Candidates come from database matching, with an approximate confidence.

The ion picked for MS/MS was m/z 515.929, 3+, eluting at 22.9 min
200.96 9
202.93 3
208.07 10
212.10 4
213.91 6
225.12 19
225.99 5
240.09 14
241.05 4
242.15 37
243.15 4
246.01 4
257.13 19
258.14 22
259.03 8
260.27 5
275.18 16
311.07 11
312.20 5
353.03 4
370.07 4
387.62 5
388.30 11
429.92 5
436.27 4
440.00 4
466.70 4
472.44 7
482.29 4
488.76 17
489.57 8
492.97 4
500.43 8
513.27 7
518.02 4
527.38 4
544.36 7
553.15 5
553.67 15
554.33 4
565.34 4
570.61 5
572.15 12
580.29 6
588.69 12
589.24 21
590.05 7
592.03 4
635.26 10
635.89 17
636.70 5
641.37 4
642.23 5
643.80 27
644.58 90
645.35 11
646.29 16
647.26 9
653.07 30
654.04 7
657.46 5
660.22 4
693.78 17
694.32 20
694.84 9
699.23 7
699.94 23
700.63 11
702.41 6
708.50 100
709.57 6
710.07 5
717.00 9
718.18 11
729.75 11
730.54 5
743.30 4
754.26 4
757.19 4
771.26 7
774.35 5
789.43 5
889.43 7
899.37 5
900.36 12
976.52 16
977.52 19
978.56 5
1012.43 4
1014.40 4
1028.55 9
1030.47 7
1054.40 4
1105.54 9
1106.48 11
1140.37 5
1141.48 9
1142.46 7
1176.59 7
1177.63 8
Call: LQQAESDKEEIQK (secure, 99%)
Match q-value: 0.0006
Ion assignments: 275.18 y2, 388.30 y3, 646.29 y5, 774.35 y6, 889.43 y7, 976.52 y8, 488.76 y8 2+, 1105.54 y9, 553.67 y9 2+, 1176.59 y10, 589.24 y10 2+, 653.07 y11 2+, 717.00 y12 2+, 242.15 b2, 657.46 b6, 900.36 b8, 700.63 b12 2+, 257.13 y2-H2O, 258.14 y2-NH3, 643.80 y11-H2O 2+, 225.12 b2-NH3, 1141.48 b10-NH3, 647.26 y5 13C, 1142.46 b10-NH3 13C

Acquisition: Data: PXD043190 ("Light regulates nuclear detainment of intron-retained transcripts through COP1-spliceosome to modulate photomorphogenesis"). Biological source: Arabidopsis thaliana. The sample: genotype: DCS6 overexpression (YFP tag); treatment: immunoprecipitation bait DCS6 (YFP tag). The protease here was trypsin. Instrument: Orbitrap Fusion, HCD. Fragments were measured at unit resolution, so match them within 0.5 m/z.